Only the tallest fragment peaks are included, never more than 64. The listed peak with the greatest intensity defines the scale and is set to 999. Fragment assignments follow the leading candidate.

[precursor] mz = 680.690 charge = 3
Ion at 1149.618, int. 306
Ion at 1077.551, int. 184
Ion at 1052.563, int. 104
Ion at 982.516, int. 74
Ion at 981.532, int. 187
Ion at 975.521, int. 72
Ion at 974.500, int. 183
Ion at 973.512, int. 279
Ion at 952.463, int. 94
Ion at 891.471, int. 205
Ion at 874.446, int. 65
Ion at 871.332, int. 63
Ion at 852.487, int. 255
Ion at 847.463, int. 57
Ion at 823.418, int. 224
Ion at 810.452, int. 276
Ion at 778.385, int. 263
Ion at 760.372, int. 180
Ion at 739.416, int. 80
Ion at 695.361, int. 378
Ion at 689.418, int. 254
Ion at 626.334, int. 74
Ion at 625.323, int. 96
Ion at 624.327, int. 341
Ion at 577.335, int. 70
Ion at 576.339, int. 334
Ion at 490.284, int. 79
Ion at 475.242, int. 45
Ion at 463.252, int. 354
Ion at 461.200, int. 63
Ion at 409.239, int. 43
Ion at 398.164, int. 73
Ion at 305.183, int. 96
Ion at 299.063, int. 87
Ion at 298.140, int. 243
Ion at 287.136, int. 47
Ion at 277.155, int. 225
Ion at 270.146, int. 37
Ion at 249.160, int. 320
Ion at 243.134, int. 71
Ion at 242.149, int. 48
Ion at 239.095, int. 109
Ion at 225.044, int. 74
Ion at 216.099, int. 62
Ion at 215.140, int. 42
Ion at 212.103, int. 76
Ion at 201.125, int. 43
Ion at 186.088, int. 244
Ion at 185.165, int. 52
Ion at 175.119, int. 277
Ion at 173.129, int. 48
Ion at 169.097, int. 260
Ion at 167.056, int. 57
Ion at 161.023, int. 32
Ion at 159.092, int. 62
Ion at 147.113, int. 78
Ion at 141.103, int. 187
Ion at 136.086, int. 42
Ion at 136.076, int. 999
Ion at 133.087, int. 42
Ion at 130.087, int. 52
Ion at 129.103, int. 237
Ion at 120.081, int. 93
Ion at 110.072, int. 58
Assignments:
- 129.103: y1-H2O
- 130.087: y1-NH3
- 136.076: imm(Y)
- 141.103: internal-PA-CO
- 147.113: y1
- 169.097: internal-PA
- 173.129: internal-IS-CO
- 186.088: internal-QG
- 201.125: internal-IS
- 216.099: internal-SQ
- 249.160: a2
- 277.155: b2
- 287.136: internal-TQG
- 298.140: internal-PAE
- 305.183: y3
- 463.252: y5
- 576.339: y6
- 689.418: y7
- 760.372: b7-H2O
- 778.385: b7
- 852.487: y8
- 874.446: b8-NH3
- 891.471: b8
- 981.532: y9
- 1052.563: y10
- 1149.618: y11
Interpretation: YISQTQGLPAEYLLSAGTK
Estimated confidence: probable
Competing matches: -
PTMs: none | Monoisotopic mass: 2039.0575 Da | Backbone bonds with an ion: 11 of 18 | Measured neutral mass: 2039.048 Da | Order not fixed by the main ion series: Y1-I2, S3-G7, S15-A16, G17-T18

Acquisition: Sample organism: Homo sapiens. Recorded for this sample: strain: HEK293T; material: cells; method: Q Exactive, data-dependent MS/MS. For digestion, trypsin was used. Fragmentation used: HCD.